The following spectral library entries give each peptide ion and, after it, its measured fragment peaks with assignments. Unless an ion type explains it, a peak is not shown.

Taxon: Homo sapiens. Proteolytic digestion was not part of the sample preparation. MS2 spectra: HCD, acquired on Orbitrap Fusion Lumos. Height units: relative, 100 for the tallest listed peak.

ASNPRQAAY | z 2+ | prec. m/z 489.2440
906.444,9 (y8)
819.411,38 (y7)
796.406,65 (b8)
779.382,3 (b8-NH3)
768.412,21 (a8)
725.370,39 (b7)
708.345,5 (b7-NH3)
707.363,3 (b7-H2O)
705.368,100 (y6)
697.373,13 (a7)
688.344,3 (y6-NH3)
654.332,9 (b6)
626.341,3 (a6)
608.315,4 (y5)
526.272,5 (b5)
524.295,11 (int. PRQAA)
453.259,3 (int. PRQA)
390.193,4 (b8-NH3^2)
389.703,5 (b8-H2O^2)
363.188,9 (b7^2)
354.183,4 (b7-H2O^2)
353.187,5 (y6^2)
327.669,4 (b6^2)
255.109,3 (b3-H2O)
254.160,3 (int. PR)
253.118,17 (y2)
202.082,4 (int. SN)
182.081,61 (y1)
159.076,13 (b2)
143.082,4 (int. AA)
136.076,25 (Imm-Y)
131.082,9 (a2)
Match probability: 99%

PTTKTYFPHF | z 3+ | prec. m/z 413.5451
939.470,15 (y7)
839.427,8 (b7)
811.375,33 (y6)
710.329,20 (y5)
571.287,9 (y9^2)
547.266,19 (y4)
470.239,13 (y7^2)
432.244,8 (int. TTKT)
400.198,100 (y3)
382.187,17 (y3-H2O)
303.145,63 (y2)
282.145,10 (b3-H2O)
199.108,14 (b2)
171.113,20 (a2)
166.086,31 (y1)
136.076,31 (Imm-Y)
120.081,91 (Imm-F)
110.071,51 (Imm-H)
Match probability: 99%

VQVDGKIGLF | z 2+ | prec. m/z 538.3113
976.547,4 (y9)
959.521,19 (y9-NH3)
848.487,100 (y8)
830.477,7 (y8-H2O)
749.419,50 (y7)
634.392,26 (y6)
479.771,27 (y9-H2O^2)
414.234,7 (int. DGKI)
412.292,4 (int. KIGL)
400.219,11 (int. VDGK)
327.203,6 (b3)
301.150,6 (int. DGK)
228.134,92 (b2)
211.108,30 (b2-NH3)
200.139,11 (a2)
186.124,8 (int. GK)
166.086,21 (y1)
120.081,15 (Imm-F)
Match probability: 99%

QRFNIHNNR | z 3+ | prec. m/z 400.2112
659.363,28 (b5)
642.338,9 (b5-NH3)
631.367,58 (a5)
546.278,77 (b4)
540.263,69 (y4)
529.253,14 (b4-NH3)
518.283,16 (a4)
432.234,10 (b3)
403.205,100 (y3)
394.537,14 (parent-NH3^3)
394.211,8 (parent-H2O^3)
386.179,19 (y3-NH3)
327.182,7 (y5^2)
289.162,13 (y2)
285.167,12 (b2)
273.643,6 (b4^2)
272.136,8 (y2-NH3)
270.635,29 (y4^2)
268.141,11 (b2-NH3)
252.109,8 (int. HN)
175.119,30 (y1)
157.108,14 (y1-H2O)
120.081,12 (Imm-F)
112.087,10 (Imm-R-NH3)
110.071,93 (Imm-H)
Match probability: 99%

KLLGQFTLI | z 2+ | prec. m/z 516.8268
901.552,90 (b8)
883.541,24 (b8-H2O)
873.558,13 (a8)
788.464,100 (b7)
770.456,71 (b7-H2O)
687.421,32 (b6)
540.352,39 (b5)
385.733,24 (b7-H2O^2)
245.186,51 (y2)
215.138,9 (int. TL)
187.144,10 (int. TL-CO)
132.102,78 (y1)
120.081,27 (Imm-F)
Match probability: 98%